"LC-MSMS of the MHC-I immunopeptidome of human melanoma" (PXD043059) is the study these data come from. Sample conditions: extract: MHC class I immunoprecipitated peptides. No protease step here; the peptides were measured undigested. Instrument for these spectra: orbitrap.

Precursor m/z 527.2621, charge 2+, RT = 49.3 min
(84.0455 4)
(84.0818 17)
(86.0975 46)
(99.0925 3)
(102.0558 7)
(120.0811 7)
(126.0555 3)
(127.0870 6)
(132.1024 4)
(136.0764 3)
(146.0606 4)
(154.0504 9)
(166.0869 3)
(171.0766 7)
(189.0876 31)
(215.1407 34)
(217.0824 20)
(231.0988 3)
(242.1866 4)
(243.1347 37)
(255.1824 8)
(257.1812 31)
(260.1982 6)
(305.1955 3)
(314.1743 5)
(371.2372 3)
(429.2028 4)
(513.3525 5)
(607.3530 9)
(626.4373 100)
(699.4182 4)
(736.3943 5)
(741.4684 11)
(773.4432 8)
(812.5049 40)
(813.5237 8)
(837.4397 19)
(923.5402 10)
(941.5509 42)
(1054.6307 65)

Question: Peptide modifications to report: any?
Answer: Yes: oxidation on M6.

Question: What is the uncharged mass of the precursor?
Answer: Subtract 1.00728 from the m/z and multiply the result by 2: 1052.510 Da.

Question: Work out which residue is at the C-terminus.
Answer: Residue: leucine or isoleucine (L/I).

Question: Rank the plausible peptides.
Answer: SETESM[+15.9949]LKI (very strong)

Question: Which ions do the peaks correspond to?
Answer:
y1: 132.1024
y2: 260.1982
y5: 607.3530
y6: 736.3943
y7: 837.4397
b2: 217.0824
y2-18: 242.1866
y7-64: 773.4432
a2: 189.0876
imm(E-18): 84.0455
imm(K-17): 84.0818
imm(L/I): 86.0975
imm(E): 102.0558
Another precursor seems to contribute: LEADPIKRI (2+), giving b2 243.1347, b3 314.1743, b4 429.2028, y5 626.4373, y6 741.4684, y7 812.5049, b8 923.5402, y8 941.5509